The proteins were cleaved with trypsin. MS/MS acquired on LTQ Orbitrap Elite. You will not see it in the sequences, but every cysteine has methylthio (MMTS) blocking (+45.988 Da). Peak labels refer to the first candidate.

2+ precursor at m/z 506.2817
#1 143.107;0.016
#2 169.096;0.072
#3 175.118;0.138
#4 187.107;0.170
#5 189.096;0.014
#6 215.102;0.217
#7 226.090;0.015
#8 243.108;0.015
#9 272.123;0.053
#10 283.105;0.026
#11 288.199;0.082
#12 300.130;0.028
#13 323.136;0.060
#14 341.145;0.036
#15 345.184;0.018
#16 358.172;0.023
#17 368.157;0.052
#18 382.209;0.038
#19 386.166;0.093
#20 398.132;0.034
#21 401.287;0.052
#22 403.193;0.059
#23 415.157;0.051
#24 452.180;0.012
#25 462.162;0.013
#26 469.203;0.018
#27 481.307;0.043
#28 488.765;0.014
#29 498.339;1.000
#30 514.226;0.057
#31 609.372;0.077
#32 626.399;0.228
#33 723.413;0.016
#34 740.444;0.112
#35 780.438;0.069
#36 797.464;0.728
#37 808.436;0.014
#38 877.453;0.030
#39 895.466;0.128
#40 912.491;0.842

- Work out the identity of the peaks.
  175.118 [y1]; 288.199 [y2]; 401.287 [y3]; 498.339 [y4]; 626.399 [y5]; 740.444 [y6]; 797.464 [y7]; 912.491 [y8]; 215.102 [b2]; 272.123 [b3]; 386.166 [b4]; 514.226 [b5]; 481.307 [y4-17]; 609.372 [y5-17]; 723.413 [y6-17]; 780.438 [y7-17]; 895.466 [y8-17]; 368.157 [b4-18]; 187.107 [a2]; 358.172 [a4]; 243.108 [internal-NQ]; 300.130 [internal-GNQ]; 415.157 [internal-DGNQ]

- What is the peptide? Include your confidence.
  1. VDGNQPLIR (99%)

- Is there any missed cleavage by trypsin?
  None present.

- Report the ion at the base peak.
  The identity of the m/z 498.339 peak is y4: the last 4 residues (PLIR), charge 1+.